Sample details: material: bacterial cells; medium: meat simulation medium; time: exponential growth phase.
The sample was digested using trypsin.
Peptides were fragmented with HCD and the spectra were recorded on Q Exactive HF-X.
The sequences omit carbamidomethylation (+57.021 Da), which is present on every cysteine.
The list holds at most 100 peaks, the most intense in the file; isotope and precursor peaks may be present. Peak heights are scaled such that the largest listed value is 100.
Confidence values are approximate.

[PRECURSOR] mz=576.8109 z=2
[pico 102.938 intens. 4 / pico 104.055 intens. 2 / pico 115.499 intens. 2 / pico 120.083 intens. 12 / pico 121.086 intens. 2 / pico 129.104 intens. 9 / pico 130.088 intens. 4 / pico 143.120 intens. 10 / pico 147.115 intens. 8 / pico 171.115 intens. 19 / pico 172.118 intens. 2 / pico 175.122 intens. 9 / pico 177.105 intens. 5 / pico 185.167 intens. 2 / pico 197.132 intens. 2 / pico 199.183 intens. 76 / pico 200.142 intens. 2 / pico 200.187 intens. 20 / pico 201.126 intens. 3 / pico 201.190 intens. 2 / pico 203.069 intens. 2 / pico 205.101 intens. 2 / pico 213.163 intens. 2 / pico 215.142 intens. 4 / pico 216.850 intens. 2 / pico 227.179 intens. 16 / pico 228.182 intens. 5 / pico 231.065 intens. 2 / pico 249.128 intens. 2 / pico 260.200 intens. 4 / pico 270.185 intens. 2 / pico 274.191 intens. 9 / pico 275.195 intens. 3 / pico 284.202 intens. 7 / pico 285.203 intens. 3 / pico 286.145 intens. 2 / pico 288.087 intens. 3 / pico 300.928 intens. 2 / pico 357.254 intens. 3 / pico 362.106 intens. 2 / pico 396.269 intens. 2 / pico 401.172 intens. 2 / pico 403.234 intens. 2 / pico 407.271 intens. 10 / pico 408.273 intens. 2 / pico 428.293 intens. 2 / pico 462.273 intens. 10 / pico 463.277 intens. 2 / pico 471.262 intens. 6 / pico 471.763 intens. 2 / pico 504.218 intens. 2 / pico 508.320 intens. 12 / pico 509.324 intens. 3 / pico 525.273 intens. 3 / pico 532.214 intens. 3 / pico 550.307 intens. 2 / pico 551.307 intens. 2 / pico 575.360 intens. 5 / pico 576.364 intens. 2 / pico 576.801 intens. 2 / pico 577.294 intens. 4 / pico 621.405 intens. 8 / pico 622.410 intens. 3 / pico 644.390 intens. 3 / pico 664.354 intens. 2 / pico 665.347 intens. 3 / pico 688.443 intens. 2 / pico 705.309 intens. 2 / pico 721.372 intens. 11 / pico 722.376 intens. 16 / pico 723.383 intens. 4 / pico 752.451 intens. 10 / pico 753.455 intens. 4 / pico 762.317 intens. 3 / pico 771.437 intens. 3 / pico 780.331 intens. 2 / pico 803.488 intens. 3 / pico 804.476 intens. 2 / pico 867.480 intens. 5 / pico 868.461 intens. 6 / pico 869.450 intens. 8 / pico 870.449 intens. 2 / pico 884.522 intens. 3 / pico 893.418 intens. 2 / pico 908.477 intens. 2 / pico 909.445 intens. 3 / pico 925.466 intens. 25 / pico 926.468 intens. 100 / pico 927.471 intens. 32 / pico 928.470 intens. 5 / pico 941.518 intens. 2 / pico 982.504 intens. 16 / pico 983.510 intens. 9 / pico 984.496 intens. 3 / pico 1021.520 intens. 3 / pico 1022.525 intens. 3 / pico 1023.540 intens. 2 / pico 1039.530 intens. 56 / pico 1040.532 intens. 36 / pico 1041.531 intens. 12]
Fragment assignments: 104.055 immonium M, 120.083 immonium F, 121.086 immonium F iso1, 129.104 y1-H2O, 130.088 y1-NH3, 143.120 a2, 147.115 y1, 171.115 b2, 172.118 b2 iso1, 260.200 y2, 286.145 b3, 288.087 internal GN[Deamidated]D, 362.106 internal N[Deamidated]DM, 401.172 b4, 407.271 y3, 408.273 y3 iso1, 504.218 a5, 508.320 y4, 509.324 y4 iso1, 532.214 b5, 621.405 y5, 622.410 y5 iso1, 752.451 y6, 753.455 y6 iso1, 867.480 y7, 893.418 b8, 982.504 y8, 983.510 y8 iso1, 1021.520 y9-H2O, 1022.525 y9-H2O iso1, 1039.530 y9, 1040.532 y9 iso1, 1041.531 y9 iso2
Assignment: IGN[Deamidated]DMLTFLK
Match probability: 99%
Modified residues: deamidation on N3; Elemental formula: C52H85N11O16S; Calculated monoisotopic mass: 1151.5896 Da; Error: +15.3 ppm; Matched intensity: 36%; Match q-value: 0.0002; Protein match: Peptide deformylase (defB, A0A1D2K9P2); Position in protein: 33-42; Organism: Brochothrix thermosphacta; Order not shown by the fragments: none